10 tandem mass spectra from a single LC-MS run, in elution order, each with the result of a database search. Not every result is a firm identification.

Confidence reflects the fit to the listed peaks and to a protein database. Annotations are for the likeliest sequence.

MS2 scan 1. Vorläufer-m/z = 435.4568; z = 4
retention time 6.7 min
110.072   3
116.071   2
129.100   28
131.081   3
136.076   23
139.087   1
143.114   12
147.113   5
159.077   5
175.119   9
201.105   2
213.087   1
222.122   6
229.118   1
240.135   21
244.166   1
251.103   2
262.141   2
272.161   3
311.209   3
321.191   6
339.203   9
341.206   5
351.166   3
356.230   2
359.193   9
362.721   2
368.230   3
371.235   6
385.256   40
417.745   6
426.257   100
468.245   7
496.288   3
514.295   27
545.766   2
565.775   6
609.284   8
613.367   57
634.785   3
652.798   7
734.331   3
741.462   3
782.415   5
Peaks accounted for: 147.11 (y1 +K) | 262.14 (y2 +D) | 359.19 (y3 +P) | 782.42 (y6 +HK(+57.02)T) | 652.80 (y11^2) | 734.33 (y12^2 +Y) | 159.08 (b2 +TG) | 272.16 (b3 +I) | 609.28 (b6 +YSS) | 131.08 (a2) | 244.17 (a3) | 110.07 (immonium H) | 136.08 (immonium Y)
Best hit: TGIYSSTSC(+57.02)HK(+57.02)TPDK
Probability correct: 35%
Other possibilities: TGIYSSTSC(+57.02)H(+57.02)KTPDK, probability 35%
Localization is not certain.
Observed mass: 1737.798 Da

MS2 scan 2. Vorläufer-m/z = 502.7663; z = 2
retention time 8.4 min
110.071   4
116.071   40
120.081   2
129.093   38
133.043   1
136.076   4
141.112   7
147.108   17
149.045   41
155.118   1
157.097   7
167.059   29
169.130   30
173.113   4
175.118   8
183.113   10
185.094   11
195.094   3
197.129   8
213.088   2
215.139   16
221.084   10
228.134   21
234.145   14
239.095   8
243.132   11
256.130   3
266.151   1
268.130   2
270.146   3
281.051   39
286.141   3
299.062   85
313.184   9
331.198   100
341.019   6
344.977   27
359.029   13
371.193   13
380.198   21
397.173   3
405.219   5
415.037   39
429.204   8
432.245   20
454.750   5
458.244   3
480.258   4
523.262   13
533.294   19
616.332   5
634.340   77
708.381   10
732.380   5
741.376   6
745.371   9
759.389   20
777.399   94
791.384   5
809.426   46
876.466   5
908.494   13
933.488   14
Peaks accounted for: 234.15 (y2 +SK) | 331.20 (y3 +P) | 432.25 (y4 +T) | 533.29 (y5 +T) | 634.34 (y6 +T) | 777.40 (y7 +E(+14.02)) | 876.47 (y8 +V) | 933.49 (y9 +G) | 228.13 (b3 +AGV) | 371.19 (b4 +E(+14.02)) | 313.18 (y3-18) | 616.33 (y6-18) | 759.39 (y7-18) | 380.20 (y7-18^2) | 458.24 (y9-18^2) | 268.13 (int(TPS-18)) | 286.14 (int(TPS))
Best hit: AGVE(+14.02)TTTPSK
Probability correct: 90%
Elemental formula: C42H73N11O17 | Precursor mass error: -0.5 ppm | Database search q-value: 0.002 | Observed mass: 1003.518 Da

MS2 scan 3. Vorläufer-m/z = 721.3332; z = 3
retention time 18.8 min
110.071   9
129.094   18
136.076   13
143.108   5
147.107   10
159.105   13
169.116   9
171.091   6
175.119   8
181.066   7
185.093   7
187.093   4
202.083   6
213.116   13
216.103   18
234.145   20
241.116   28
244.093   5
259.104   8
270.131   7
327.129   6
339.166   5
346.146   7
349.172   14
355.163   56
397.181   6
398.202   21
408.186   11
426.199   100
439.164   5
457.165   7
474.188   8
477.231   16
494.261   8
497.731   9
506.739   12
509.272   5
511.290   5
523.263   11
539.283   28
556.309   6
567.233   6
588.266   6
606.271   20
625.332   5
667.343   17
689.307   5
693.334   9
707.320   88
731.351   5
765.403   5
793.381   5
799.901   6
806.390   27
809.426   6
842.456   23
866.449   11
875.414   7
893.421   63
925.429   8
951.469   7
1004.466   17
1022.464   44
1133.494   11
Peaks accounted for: 234.15 (y2 +SK) | 349.17 (y3 +D) | 477.23 (y4 +Q) | 606.27 (y5 +E) | 707.32 (y6 +T) | 806.39 (y7 +V) | 893.42 (y8 +S) | 1022.46 (y9 +E) | 241.12 (b2 +(+26.02)-VD) | 355.16 (b3 +N) | 426.20 (b4 +A) | 539.28 (b5 +L) | 667.34 (b6 +Q) | 588.27 (y5-18) | 689.31 (y6-18) | 875.41 (y8-18) | 1133.49 (y10-17) | 408.19 (b4-18) | 793.38 (b8-18) | 398.20 (a4) | 511.29 (a5) | 202.08 (int(NS)) | 244.09 (int(QD)) | 259.10 (int(SGN))
Best hit: (+26.02)-VDNALQSGNSQESVTEQDSK
Probability correct: 90%
Precursor mass error: +0.3 ppm | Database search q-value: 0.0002 | Observed mass: 2160.978 Da

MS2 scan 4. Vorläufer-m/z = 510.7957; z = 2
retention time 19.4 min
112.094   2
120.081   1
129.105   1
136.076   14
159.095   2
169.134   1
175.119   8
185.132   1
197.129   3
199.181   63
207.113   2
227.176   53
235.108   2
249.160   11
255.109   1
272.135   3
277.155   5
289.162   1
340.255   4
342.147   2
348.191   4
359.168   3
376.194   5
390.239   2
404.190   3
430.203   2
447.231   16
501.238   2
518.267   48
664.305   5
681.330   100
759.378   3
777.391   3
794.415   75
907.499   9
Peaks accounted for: no assignments
Best hit: none found
Observed mass: 1019.577 Da

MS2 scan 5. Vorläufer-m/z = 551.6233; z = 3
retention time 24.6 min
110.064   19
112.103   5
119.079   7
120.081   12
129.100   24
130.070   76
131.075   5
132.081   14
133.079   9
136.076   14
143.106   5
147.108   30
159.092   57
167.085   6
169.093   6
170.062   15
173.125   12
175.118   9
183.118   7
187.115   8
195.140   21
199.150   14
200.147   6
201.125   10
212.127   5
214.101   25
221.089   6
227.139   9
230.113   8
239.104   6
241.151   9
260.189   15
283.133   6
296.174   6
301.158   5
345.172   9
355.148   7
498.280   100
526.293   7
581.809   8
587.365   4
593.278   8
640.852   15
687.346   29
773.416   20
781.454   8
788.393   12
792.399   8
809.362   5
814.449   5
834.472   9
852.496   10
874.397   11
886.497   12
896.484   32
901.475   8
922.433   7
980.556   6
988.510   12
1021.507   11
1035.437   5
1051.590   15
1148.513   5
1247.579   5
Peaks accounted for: 587.37 (y5) | 781.45 (y6 +H(+57.02)) | 852.50 (y7 +A) | 980.56 (y8 +Q) | 1051.59 (y9 +A) | 526.29 (y9^2) | 640.85 (y11^2 +TQ) | 834.47 (y7-18) | 581.81 (y10-17^2) | 345.17 (a2) | 159.09 (immonium W)
Best hit: WWTQAQAH(+57.02)DLVIK
Probability correct: 70%
Observed mass: 1651.848 Da

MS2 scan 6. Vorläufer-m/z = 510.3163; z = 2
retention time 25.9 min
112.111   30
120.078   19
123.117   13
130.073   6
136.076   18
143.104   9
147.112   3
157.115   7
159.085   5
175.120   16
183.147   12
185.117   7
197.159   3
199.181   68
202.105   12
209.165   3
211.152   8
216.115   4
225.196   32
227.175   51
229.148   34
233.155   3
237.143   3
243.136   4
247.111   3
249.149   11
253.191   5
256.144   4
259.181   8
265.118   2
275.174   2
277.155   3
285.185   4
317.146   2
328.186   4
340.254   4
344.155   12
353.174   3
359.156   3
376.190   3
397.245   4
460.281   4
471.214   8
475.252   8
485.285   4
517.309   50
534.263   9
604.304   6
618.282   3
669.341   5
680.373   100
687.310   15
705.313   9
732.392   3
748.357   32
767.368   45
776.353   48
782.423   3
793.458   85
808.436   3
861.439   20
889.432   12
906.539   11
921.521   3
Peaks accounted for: no assignments
Best hit: no reliable match
Observed mass: 1018.618 Da

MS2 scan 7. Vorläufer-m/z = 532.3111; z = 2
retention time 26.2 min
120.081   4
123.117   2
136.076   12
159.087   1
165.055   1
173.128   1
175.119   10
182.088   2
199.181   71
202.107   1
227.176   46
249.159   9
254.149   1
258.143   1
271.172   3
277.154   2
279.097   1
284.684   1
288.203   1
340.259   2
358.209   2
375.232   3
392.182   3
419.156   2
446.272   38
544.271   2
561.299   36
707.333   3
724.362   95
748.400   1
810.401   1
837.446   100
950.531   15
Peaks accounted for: no assignments
Best hit: unknown
Observed mass: 1062.608 Da

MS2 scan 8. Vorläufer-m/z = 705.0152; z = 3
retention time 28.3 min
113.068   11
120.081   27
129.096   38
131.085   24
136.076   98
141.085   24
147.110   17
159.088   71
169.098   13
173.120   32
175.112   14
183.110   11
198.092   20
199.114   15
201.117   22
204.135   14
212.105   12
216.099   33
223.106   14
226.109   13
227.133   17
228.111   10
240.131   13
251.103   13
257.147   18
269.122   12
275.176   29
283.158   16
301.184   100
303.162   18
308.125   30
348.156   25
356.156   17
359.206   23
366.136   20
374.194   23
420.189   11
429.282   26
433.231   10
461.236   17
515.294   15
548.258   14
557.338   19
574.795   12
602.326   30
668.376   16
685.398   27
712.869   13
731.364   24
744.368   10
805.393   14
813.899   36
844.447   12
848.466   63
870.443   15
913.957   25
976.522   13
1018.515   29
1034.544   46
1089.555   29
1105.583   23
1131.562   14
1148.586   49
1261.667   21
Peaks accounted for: 147.11 (y1 +K) | 204.14 (y2 +G) | 301.18 (y3 +P) | 429.28 (y4 +K) | 557.34 (y5 +Q) | 685.40 (y6 +Q) | 848.47 (y7 +Y) | 1034.54 (y8 +W) | 1148.59 (y9 +N) | 574.80 (y9^2) | 1261.67 (y10 +L) | 712.87 (y11^2 +Y) | 813.90 (y13^2 +S(+27.99)S) | 870.44 (y14^2 +I) | 913.96 (y15^2 +S) | 668.38 (y6-17) | 1131.56 (y9-17) | 805.39 (y13-17^2) | 269.12 (b3-18) | 356.16 (b4-18) | 216.10 (int(SQ)) | 223.11 (int(SY-28)) | 251.10 (int(SY)) | 420.19 (int(YQQ)) | 136.08 (immonium Y)
Best hit: ASQSIS(+27.99)SYLNWYQQKPGK
Probability correct: 45%
Other possibilities: ASQSISS(+27.99)YLNWYQQKPGK, probability 45%
Localization is not certain.
From protein: Immunoglobulin kappa variable 1-39 (IGKV1-39, P01597) | Observed mass: 2112.024 Da

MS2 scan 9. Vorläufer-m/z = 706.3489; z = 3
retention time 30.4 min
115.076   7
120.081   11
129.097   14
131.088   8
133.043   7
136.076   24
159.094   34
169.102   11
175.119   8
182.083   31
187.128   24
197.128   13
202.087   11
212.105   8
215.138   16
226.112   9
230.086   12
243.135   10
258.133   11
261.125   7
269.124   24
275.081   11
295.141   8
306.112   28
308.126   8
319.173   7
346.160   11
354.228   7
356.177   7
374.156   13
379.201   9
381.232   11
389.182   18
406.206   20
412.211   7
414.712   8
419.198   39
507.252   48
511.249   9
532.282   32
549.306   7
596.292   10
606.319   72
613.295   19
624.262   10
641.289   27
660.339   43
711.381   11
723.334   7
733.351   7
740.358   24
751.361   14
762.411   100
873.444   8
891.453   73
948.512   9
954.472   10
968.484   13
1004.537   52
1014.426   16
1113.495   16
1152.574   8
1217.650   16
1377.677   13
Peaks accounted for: 175.12 (y1 +R) | 319.17 (y3 +GS) | 406.21 (y4 +S) | 507.25 (y5 +T) | 606.32 (y6 +V) | 762.41 (y8 +GV) | 891.45 (y9 +E) | 1004.54 (y10 +L) | 1217.65 (y13 +GGV) | 1377.68 (y14 +C(+57.02)) | 641.29 (b7) | 740.36 (b8 +V) | 1014.43 (b11 +C(+57.02)GG) | 1113.50 (b12 +V) | 389.18 (y4-17) | 873.44 (y9-18) | 613.30 (a7) | 212.11 (int(GGP)) | 215.14 (int(LE-28)) | 243.14 (int(LE)) | 275.08 (int(C(+57.02)GG)) | 133.04 (immonium C(cam))
Best hit: (+57.02)-GDSGGPLVC(+57.02)GGVLEGVVTSGSR
Probability correct: 25%
Other possibilities: GD(+57.02)SGGPLVC(+57.02)GGVLEGVVTSGSR, probability 25%
Localization is not certain.
Observed mass: 2116.025 Da

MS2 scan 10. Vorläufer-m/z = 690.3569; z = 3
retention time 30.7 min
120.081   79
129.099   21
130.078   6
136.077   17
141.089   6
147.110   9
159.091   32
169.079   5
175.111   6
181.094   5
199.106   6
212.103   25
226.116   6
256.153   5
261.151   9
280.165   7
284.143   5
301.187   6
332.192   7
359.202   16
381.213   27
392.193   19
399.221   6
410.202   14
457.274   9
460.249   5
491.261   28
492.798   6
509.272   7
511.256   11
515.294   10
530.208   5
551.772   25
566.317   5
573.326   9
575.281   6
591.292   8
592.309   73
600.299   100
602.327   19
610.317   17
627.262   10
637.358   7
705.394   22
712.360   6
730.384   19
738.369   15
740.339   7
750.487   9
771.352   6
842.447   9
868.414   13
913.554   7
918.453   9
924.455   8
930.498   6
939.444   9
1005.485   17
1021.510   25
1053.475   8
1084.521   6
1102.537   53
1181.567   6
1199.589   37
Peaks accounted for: 332.19 (y3 +ANK) | 460.25 (y4 +Q) | 918.45 (y8) | 1005.49 (y9 +S) | 1102.54 (y10 +P) | 551.77 (y10^2) | 1199.59 (y11 +P) | 600.30 (y11^2) | 212.10 (b2 +(+26.02)-AN) | 410.20 (b4 +PT) | 509.27 (b5 +V) | 610.32 (b6 +T) | 1084.52 (y10-18) | 591.29 (y11-18^2) | 392.19 (b4-18) | 491.26 (b5-18) | 592.31 (b6-18) | 705.39 (b7-18) | 199.11 (int(PT)) | 399.22 (int(PTVT)) | 530.21 (int(PSSEE)) | 627.26 (int(PPSSEE)) | 120.08 (immonium F)
Best hit: (+26.02)-ANPTVTLFPPSSEELQANK
Probability correct: 90%
Precursor mass error: +0.6 ppm | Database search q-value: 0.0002 | Observed mass: 2068.049 Da

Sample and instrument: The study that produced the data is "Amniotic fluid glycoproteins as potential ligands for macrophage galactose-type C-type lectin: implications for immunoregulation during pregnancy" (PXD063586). The sample comes from Homo sapiens. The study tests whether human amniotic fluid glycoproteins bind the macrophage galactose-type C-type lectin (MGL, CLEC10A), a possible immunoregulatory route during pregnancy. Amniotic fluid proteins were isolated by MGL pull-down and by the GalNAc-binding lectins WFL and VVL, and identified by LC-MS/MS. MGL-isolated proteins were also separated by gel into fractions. Recorded for this sample: material: amniotic fluid. The sample was digested using trypsin. Analysis was carried out on Orbitrap Exploris 480.